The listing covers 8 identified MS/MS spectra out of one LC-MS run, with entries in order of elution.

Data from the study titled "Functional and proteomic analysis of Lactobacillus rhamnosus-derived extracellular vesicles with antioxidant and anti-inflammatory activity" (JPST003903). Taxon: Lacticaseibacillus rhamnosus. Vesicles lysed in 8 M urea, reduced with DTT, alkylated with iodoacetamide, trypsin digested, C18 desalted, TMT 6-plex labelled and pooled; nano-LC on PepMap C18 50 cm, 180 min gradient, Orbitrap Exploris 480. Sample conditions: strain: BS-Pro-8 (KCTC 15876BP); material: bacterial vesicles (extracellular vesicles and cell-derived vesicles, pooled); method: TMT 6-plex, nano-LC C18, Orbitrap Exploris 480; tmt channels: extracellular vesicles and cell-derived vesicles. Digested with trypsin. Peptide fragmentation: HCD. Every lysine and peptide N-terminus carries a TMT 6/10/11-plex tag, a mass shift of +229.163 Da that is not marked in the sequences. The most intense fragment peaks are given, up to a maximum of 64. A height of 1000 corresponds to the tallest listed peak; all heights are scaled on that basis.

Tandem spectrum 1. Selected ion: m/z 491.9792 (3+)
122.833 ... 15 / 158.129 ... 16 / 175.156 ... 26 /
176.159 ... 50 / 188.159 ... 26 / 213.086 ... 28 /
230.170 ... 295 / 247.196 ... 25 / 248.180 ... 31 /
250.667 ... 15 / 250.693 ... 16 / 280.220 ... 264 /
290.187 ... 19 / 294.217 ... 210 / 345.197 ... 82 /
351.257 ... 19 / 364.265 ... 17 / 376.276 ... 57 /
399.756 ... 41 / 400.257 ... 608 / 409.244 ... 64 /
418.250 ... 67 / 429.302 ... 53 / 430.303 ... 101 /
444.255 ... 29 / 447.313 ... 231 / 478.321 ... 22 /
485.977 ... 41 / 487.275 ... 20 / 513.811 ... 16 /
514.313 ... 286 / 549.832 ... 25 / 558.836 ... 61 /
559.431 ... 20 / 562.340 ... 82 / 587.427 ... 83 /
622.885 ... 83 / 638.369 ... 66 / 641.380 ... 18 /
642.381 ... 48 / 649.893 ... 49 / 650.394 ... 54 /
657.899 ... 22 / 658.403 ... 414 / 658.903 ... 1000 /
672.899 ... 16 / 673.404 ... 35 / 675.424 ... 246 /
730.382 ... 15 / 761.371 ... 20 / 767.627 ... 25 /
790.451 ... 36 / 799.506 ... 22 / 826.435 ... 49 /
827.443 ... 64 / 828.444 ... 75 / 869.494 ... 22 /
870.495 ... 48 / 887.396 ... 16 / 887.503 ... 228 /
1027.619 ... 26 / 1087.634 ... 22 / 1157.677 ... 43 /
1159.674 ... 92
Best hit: KPDLDAK (0.99)
Explained peaks: PD internal at 213.086 | whole tag at 230.170 | b1 2+ at 294.217 | y1 at 376.276 | b3 2+ at 400.257 | y2-H2O at 429.302 | y6 2+ at 444.255 | y2 at 447.313 | prec-H2O 3+ at 485.977 | b5 2+ at 514.313 | b6 2+ at 549.832 | a1 at 559.431 | y3 at 562.340 | b1 at 587.427 | y4-NH3 at 658.403 | y4 at 675.424 | y5 at 790.451 | b3 at 799.506 | y6-H2O at 869.494 | y6 at 887.503 | b5 at 1027.619

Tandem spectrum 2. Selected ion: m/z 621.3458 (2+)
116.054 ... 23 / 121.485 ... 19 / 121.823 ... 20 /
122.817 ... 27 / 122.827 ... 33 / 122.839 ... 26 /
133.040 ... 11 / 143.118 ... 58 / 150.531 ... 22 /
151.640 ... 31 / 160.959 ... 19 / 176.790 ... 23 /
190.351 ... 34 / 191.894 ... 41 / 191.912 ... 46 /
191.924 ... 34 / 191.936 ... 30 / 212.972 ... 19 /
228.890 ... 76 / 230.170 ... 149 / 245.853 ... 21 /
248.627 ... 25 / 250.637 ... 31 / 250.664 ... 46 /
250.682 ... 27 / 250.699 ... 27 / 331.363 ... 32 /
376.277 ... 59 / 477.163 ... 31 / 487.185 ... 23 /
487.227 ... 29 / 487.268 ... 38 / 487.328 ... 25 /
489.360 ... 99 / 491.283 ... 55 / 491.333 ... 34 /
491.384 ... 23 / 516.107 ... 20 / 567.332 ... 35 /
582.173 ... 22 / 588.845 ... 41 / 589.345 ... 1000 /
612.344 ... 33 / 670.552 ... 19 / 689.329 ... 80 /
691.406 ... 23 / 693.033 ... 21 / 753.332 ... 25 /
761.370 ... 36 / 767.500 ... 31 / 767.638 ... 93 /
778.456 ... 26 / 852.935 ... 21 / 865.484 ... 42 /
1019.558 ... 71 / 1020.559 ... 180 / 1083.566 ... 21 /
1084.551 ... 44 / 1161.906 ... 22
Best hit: M[+15.9949]SSSDLK (0.90)
Explained peaks: whole tag at 230.170 | y1 at 376.277 | y2 at 489.360 | prec-CH4SO 2+ at 589.345 | prec-H2O 2+ at 612.344 | b5-CH4SO at 689.329 | b5 at 753.332 | y5 at 778.456 | y6 at 865.484

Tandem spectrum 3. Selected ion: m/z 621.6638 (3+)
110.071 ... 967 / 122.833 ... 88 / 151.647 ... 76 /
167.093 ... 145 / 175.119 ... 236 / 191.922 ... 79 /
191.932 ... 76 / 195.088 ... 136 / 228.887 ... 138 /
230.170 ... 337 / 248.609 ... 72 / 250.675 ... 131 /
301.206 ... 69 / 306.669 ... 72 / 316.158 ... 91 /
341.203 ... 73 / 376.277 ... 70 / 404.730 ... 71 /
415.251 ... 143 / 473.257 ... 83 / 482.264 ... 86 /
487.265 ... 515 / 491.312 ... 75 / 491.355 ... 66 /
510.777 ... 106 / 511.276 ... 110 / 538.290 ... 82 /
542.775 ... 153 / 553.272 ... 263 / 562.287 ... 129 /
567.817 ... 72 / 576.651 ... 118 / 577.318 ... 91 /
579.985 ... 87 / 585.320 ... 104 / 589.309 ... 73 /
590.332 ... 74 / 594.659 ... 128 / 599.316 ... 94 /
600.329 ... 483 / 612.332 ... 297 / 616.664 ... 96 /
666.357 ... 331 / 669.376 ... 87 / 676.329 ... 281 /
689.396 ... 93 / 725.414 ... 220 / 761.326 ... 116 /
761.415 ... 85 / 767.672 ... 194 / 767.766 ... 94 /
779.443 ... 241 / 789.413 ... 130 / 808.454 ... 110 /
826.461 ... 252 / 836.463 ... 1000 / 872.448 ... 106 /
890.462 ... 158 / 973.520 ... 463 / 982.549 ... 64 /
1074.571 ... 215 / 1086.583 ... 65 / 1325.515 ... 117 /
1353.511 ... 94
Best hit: ANM[+15.9949]NLTHGLIYSQR (0.99)
Explained peaks: imm(H) at 110.071 | HG-CO internal at 167.093 | y1 at 175.119 | HG internal at 195.088 | whole tag at 230.170 | b1 at 301.206 | b2 at 415.251 | y8 2+ at 487.265 | b8 2+ at 542.775 | y4 at 553.272 | b3 at 562.287 | y10-H2O 2+ at 585.320 | b9 2+ at 599.316 | prec-CH4SO 3+ at 600.329 | b4-CH4SO at 612.332 | y5 at 666.357 | b4 at 676.329 | b5-CH4SO at 725.414 | a5 at 761.415 | y6 at 779.443 | b5 at 789.413 | b6-CH4SO at 826.461 | y7 at 836.463 | b6-H2O at 872.448 | b6 at 890.462 | y8 at 973.520 | y9 at 1074.571

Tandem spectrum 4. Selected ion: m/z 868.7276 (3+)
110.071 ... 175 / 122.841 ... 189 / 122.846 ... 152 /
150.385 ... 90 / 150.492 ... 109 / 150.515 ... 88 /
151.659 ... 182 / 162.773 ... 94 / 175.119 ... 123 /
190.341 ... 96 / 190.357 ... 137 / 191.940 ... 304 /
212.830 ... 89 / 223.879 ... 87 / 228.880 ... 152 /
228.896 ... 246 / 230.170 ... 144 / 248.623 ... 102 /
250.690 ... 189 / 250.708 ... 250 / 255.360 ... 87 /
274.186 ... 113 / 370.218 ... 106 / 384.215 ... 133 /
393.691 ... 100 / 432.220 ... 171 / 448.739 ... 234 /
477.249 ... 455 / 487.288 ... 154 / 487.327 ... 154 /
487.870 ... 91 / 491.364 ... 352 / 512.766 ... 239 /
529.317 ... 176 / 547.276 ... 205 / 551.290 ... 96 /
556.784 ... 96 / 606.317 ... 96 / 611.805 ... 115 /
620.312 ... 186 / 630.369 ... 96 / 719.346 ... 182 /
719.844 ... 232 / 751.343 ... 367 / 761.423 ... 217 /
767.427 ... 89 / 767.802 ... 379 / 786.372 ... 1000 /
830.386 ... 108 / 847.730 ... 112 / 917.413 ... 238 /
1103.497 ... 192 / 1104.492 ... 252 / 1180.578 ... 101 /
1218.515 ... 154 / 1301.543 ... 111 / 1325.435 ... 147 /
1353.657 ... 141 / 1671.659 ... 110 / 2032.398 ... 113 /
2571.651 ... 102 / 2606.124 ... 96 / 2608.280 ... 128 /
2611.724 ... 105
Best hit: IGETHEGASQM[+15.9949]DWMPQEQER (0.99)
Explained peaks: imm(H) at 110.071 | y1 at 175.119 | whole tag at 230.170 | b5 2+ at 384.215 | y6 2+ at 393.691 | y3 at 432.220 | b6 2+ at 448.739 | b7 2+ at 477.249 | b8 2+ at 512.766 | b3 at 529.317 | b9-H2O 2+ at 547.276 | b10-NH3 2+ at 611.805 | b10 2+ at 620.312 | b4 at 630.369 | b12 2+ at 751.343 | b5 at 767.427 | y6 at 786.372 | y7 at 917.413 | y8 at 1103.497 | y8 13C at 1104.492 | y9 at 1218.515

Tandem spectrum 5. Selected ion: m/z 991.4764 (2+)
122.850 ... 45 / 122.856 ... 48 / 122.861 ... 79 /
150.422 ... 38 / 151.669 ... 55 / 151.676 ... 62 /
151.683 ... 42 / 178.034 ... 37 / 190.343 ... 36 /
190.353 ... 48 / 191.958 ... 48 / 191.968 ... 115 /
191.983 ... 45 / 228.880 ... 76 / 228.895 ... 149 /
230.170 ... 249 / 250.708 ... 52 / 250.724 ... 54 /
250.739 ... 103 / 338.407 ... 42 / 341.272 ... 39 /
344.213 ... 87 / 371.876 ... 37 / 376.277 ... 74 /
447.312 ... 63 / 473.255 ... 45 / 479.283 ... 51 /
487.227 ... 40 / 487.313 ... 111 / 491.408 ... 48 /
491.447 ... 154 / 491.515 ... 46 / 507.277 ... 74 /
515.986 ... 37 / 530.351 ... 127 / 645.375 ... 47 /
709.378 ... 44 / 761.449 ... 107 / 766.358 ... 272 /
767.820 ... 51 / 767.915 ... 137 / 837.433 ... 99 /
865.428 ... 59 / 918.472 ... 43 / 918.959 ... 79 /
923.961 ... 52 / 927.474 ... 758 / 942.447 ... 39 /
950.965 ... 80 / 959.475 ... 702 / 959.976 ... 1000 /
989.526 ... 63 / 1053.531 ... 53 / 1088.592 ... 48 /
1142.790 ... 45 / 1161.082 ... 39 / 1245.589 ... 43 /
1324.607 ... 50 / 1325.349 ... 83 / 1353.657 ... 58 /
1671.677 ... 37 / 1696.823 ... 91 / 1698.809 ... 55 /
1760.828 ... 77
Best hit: NYSGDVM[+15.9949]NFDM[+15.9949]AK (0.90)
Explained peaks: whole tag at 230.170 | b1 at 344.213 | y1 at 376.277 | y2 at 447.312 | a2 at 479.283 | b2 at 507.277 | y3-CH4SO at 530.351 | y4-CH4SO at 645.375 | y4 at 709.378 | b5 at 766.358 | a6 at 837.433 | b6 at 865.428 | prec-CH4SO 2+ at 959.475 | prec-CH4SO 2+ 13C at 959.976 | y7-CH4SO at 1053.531 | b10-CH4SO at 1324.607

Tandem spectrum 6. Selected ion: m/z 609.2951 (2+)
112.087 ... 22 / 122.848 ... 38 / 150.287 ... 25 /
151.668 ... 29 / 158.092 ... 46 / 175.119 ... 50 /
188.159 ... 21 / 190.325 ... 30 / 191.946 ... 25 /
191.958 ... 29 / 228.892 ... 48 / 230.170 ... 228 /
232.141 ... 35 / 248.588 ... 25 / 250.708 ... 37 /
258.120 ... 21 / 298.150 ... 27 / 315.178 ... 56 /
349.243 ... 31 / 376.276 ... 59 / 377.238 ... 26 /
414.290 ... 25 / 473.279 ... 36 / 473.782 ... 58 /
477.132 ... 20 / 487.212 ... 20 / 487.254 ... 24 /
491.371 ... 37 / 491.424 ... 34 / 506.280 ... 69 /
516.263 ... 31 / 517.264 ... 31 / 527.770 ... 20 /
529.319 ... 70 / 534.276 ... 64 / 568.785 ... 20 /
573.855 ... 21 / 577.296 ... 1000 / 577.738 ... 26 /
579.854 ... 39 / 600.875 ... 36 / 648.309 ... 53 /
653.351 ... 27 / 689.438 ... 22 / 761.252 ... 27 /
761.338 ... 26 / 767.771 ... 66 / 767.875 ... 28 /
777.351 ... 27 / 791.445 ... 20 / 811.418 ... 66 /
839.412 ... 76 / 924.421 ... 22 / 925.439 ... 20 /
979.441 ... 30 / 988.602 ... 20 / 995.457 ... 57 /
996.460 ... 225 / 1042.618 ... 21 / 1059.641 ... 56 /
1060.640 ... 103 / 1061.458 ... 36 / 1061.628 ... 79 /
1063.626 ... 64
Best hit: FEFGEM[+15.9949]GR (0.90)
Explained peaks: imm(R-NH3) at 112.087 | y1-NH3 at 158.092 | y1 at 175.119 | whole tag at 230.170 | y2 at 232.141 | y3-CH4SO at 315.178 | a1 at 349.243 | b1 at 377.238 | b2 at 506.280 | prec-CH4SO 2+ at 577.296 | y6-CH4SO at 648.309 | b3 at 653.351 | y7-CH4SO at 777.351 | a5 at 811.418 | b5 at 839.412

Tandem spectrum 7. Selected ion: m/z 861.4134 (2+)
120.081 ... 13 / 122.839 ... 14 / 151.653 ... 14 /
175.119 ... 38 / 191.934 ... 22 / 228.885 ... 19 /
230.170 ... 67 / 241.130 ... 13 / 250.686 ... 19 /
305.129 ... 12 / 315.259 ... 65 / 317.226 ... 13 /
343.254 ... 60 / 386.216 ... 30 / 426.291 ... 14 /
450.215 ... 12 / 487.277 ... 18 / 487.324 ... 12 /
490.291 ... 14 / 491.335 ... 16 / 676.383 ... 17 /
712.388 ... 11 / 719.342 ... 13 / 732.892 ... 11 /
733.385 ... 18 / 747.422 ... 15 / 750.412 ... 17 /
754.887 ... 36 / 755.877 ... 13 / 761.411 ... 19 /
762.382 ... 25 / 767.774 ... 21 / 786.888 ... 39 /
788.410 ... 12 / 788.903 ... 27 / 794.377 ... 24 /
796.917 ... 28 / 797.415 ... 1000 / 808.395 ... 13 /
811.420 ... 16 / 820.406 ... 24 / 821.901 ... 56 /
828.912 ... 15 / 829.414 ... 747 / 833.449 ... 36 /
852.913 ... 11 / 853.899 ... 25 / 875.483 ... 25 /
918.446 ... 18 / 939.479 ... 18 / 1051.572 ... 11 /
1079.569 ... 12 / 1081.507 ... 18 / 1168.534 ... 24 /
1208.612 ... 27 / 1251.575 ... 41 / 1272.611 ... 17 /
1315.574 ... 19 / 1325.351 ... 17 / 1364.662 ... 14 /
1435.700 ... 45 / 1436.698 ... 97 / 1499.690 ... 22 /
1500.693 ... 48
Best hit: LM[+15.9949]SYAQGFEQM[+15.9949]R (0.90)
Explained peaks: imm(F) at 120.081 | y1 at 175.119 | whole tag at 230.170 | y2-NH3 at 305.129 | a1 at 315.259 | b1 at 343.254 | y3-CH4SO at 386.216 | b2-CH4SO at 426.291 | y3 at 450.215 | b2 at 490.291 | b4-CH4SO at 676.383 | y6-CH4SO at 719.342 | b5-CH4SO at 747.422 | b5 at 811.420 | prec-CH4SO 2+ at 829.414 | b6-CH4SO at 875.483 | y8-CH4SO at 918.446 | b6 at 939.479 | b8-CH4SO at 1079.569 | y9-CH4SO at 1081.507 | y10-CH4SO at 1168.534 | b9-CH4SO at 1208.612 | b9 at 1272.611 | y11-CH4SO at 1315.574

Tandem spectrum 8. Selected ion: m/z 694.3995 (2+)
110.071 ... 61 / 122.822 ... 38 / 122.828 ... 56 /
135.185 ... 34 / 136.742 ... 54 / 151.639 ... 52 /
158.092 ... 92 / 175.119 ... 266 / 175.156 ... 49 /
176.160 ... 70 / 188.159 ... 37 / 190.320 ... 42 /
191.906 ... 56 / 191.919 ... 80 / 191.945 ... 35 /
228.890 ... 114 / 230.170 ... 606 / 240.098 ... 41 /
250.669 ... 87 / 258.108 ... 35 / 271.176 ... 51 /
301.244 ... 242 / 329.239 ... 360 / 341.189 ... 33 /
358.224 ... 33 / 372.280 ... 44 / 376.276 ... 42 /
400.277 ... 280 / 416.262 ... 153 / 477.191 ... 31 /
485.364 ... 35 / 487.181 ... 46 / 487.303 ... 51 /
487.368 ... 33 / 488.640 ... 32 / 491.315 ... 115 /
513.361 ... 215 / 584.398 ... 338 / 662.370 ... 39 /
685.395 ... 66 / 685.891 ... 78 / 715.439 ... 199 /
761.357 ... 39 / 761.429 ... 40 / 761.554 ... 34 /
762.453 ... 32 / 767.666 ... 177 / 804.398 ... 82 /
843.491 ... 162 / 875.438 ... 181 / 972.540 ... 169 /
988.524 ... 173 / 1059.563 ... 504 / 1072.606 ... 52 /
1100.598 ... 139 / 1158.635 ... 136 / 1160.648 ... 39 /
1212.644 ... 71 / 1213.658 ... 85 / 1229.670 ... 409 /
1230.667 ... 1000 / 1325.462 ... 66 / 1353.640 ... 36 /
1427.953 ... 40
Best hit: VALAMQEQLR (0.99)
Explained peaks: y1-NH3 at 158.092 | y1 at 175.119 | whole tag at 230.170 | QE-H2O internal at 240.098 | QE internal at 258.108 | y2-NH3 at 271.176 | a1 at 301.244 | b1 at 329.239 | a2 at 372.280 | b2 at 400.277 | y3 at 416.262 | a3 at 485.364 | b3 at 513.361 | b4 at 584.398 | prec-H2O 2+ at 685.395 | prec-NH3 2+ at 685.891 | b5 at 715.439 | y6 at 804.398 | b6 at 843.491 | y7 at 875.438 | b7 at 972.540 | y8 at 988.524 | y9 at 1059.563 | a8 at 1072.606 | b8 at 1100.598